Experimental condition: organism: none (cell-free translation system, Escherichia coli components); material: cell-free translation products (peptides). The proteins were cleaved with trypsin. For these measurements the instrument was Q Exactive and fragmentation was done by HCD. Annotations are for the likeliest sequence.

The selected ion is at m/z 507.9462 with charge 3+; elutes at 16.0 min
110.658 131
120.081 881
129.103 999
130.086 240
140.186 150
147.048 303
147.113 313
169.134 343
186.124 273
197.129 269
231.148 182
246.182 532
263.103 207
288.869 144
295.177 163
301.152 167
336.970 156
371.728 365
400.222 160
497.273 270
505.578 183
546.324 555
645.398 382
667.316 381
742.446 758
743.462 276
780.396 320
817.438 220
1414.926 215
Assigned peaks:
  129.10 y1-18
  120.08 immonium F
  246.18 y2
  147.11 y1
  130.09 y1-17
Candidates:
#1 KFDFDNILPWVK - 55%